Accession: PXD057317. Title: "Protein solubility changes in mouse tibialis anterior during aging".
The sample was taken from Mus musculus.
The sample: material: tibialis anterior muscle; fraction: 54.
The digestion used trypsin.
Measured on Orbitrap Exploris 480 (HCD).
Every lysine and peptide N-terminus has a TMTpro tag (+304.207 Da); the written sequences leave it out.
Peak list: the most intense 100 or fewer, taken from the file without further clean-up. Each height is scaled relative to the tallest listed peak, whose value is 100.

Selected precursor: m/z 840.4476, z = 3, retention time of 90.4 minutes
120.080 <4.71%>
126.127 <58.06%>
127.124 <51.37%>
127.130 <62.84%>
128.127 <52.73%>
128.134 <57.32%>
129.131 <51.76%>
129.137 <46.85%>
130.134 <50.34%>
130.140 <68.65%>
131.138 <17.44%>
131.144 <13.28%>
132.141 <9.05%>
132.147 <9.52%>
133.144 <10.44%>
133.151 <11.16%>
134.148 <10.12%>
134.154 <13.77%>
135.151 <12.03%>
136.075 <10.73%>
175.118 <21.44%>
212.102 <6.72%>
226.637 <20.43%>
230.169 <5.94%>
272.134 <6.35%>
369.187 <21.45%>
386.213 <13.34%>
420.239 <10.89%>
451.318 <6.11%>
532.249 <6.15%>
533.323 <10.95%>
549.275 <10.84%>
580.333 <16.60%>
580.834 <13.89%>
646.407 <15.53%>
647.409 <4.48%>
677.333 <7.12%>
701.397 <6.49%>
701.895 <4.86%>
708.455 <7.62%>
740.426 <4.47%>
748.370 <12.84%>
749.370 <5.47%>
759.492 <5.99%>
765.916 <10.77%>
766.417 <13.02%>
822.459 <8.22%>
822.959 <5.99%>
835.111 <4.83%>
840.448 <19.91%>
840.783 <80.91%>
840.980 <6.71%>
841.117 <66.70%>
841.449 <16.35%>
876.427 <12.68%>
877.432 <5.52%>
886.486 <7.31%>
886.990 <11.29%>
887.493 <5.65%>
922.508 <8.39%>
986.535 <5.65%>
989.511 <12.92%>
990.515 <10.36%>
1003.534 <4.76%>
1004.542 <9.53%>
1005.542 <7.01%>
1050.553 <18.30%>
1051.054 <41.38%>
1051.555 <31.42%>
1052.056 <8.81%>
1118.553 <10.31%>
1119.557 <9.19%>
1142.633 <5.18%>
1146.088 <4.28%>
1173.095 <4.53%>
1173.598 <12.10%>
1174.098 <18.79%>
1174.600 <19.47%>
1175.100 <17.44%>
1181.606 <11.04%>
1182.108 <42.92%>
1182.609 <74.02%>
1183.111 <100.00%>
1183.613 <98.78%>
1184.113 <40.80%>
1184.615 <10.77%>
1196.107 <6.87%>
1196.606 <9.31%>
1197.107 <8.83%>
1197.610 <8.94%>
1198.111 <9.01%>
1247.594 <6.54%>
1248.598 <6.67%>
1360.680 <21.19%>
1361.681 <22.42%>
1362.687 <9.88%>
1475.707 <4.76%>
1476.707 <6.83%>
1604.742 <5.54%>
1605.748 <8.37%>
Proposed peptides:
1. DIILREDLEELQAQYPNR | 99%
Modifications: only the fixed ones
Formula: C104[13C]7H180N28[15N]2O36
Monoisotopic mass: 2518.3352 Da
Matched intensity: 60%
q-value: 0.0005
Measured neutral mass: 2518.321 Da
Peak identities: 126.127: tag reporter, 127.124: tag reporter, 127.130: tag reporter, 128.127: tag reporter, 128.134: tag reporter, 129.131: tag reporter, 129.137: tag reporter, 130.134: tag reporter, 130.140: tag reporter, 131.138: tag reporter, 131.144: tag reporter, 132.141: tag reporter, 132.147: tag reporter, 133.144: tag reporter, 133.151: tag reporter, 134.148: tag reporter, 134.154: tag reporter, 135.151: tag reporter, 136.075: imm Y, 175.118: y1, 212.102: int(PN), 272.134: y2-NH3, 369.187: y3-NH3, 386.213: y3, 420.239: b1, 532.249: y4-NH3, 533.323: b2, 549.275: y4, 580.333: b7 2+, 580.834: b7 2+ isotope, 646.407: b3, 647.409: b3 isotope, 677.333: y5, 701.397: b9 2+, 701.895: b9 2+ isotope, 748.370: y6, 749.370: y6 isotope, 759.492: b4, 765.916: b10 2+, 766.417: b10 2+ isotope, 822.459: b11 2+, 822.959: b11 2+ isotope, 840.448: parent 3+, 876.427: y7, 877.432: y7 isotope, 886.486: b12 2+, 886.990: b12 2+ isotope, 887.493: b12 2+ 2nd isotope, 989.511: y8, 990.515: y8 isotope, 1050.553: y17 2+, 1051.054: y17 2+ isotope, 1051.555: y17 2+ 2nd isotope, 1052.056: y17 2+ 3rd isotope, 1118.553: y9, 1119.557: y9 isotope, 1142.633: b7-NH3, 1247.594: y10, 1248.598: y10 isotope, 1360.680: y11, 1361.681: y11 isotope, 1362.687: y11 2nd isotope, 1475.707: y12, 1476.707: y12 isotope, 1604.742: y13, 1605.748: y13 isotope